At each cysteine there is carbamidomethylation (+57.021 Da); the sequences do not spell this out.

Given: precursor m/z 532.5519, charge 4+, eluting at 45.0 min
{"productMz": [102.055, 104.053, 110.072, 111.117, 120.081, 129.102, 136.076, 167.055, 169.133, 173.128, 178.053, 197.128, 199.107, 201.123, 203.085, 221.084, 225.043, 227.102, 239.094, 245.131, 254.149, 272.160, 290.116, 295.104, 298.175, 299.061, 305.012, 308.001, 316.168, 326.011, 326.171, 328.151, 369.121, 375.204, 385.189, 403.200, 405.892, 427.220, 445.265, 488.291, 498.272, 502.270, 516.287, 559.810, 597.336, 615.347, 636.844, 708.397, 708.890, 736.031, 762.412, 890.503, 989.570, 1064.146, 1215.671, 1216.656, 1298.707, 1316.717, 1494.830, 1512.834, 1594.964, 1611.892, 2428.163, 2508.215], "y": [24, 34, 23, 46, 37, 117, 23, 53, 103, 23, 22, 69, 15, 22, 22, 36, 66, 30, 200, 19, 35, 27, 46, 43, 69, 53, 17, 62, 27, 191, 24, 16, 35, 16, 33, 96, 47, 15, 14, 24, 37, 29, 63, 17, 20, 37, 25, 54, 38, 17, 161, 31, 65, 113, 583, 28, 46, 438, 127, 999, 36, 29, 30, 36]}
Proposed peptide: LSAMLVPVTPEVKPKRTSSS
ID confidence: almost certain, 99%
Modified residues: none
Chemical formula: C93H163N25O29S
Monoisotopic mass: 2126.1769 Da
Intensity explained: 72%
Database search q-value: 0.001
Protein's organism: Homo sapiens
Measured neutral mass: 2126.178 Da
Explained peaks: 102.055 is immonium E, 104.053 is immonium M, 169.133 is VP-CO internal, 173.128 is a2, 197.128 is VP internal, 199.107 is TP internal, 201.123 is b2, 203.085 is AM internal, 227.102 is PE internal, 245.131 is ML internal, 254.149 is b3-H2O, 272.160 is b3, 290.116 is SAM internal, 298.175 is PVT internal, 316.168 is AML internal, 326.171 is PEV internal, 328.151 is TPE internal, 375.204 is a4, 385.189 is b4-H2O, 403.200 is b4, 405.892 is y11^3+, 427.220 is VTPE internal, 488.291 is a5, 498.272 is b5-H2O, 516.287 is b5, 559.810 is y10^2+, 597.336 is b6-H2O, 615.347 is b6, 708.397 is y13^2+, 762.412 is y7, 890.503 is y8, 989.570 is y9, 1215.671 is y11, 1298.707 is y12-H2O, 1316.717 is y12, 1494.830 is y14-H2O, 1512.834 is y14, 1611.892 is y15

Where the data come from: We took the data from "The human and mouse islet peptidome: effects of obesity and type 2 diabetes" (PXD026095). The study's record names Homo sapiens and Mus musculus. Enzyme: none (no digestion step). Acquisition instrument: Q Exactive.